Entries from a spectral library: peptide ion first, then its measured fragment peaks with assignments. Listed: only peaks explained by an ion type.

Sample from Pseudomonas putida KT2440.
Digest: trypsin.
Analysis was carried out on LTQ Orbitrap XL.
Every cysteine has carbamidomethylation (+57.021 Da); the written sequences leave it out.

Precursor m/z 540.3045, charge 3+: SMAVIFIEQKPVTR
143.118, 5 <internal-AV-CO>
171.112, 10 <internal-AV>
191.085, 100 <a2>
215.139, 30 <internal-IE-CO>
219.080, 67 <b2>
233.164, 19 <internal-IF-CO>
243.133, 11 <internal-IE>
261.159, 17 <internal-IF>
284.197, 18 <internal-AVI>
290.117, 35 <b3>
472.287, 48 <y4>
485.787, 11 <y8++>
559.320, 44 <y9++>
600.387, 4 <y5>
615.863, 44 <y10++>
665.399, 10 <y11++>
700.914, 44 <y12++>
728.438, 18 <y6>
857.485, 44 <y7>
970.566, 21 <y8>
1117.643, 19 <y9>
ID confidence: firm